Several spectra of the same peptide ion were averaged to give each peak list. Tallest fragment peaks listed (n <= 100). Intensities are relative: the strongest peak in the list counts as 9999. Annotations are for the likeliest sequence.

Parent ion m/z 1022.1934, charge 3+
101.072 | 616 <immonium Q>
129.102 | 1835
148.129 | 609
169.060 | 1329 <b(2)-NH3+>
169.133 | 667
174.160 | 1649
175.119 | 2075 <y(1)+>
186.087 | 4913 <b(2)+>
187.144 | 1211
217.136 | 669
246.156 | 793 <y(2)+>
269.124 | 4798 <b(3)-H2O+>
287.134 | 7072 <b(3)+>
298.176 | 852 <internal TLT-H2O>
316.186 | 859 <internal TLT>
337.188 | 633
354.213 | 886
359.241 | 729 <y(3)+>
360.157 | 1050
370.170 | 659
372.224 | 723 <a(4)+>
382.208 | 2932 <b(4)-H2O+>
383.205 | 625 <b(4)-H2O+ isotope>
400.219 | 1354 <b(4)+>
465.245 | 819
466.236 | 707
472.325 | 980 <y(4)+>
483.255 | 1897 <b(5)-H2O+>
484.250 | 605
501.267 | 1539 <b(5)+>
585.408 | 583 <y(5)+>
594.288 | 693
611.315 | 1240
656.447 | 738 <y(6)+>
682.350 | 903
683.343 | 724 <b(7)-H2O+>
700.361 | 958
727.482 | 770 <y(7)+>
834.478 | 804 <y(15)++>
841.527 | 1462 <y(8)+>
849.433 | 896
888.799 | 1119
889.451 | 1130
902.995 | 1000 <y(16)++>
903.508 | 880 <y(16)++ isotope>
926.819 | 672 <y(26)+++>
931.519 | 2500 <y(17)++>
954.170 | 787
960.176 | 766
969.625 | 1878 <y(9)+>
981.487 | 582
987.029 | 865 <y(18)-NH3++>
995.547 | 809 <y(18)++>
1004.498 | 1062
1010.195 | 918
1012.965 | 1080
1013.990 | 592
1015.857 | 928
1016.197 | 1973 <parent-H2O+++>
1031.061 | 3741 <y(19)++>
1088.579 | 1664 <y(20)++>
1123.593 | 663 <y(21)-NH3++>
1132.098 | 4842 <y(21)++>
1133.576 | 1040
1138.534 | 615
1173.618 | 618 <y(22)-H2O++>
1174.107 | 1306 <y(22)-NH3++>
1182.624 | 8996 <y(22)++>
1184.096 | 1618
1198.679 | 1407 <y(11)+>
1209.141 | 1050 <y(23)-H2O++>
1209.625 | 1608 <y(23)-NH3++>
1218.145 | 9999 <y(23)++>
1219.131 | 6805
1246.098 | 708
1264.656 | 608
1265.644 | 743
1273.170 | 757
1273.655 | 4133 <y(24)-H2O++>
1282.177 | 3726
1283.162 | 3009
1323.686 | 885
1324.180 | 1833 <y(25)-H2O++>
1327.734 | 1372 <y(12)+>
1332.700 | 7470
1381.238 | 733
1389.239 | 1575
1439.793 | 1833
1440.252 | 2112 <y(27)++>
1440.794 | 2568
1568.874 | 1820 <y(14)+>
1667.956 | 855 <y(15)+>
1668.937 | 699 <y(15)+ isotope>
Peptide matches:
#1 GQTLTQ[+0.9840]ATSDAQGHVQLENDKNAALLLAR (firm, 99%)
Chemical formula: C128H214N40O47; Theoretical neutral mass: 3063.5585 Da; Matched intensity: 62%; Protein: Alpha-2-macroglobulin (yfhM, P76578); Species: Escherichia coli; Residues whose order the peaks leave open: G1-Q2, Q16-L17, N19-D20

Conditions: Sample species: Escherichia coli. Fragment ions were generated by HCD.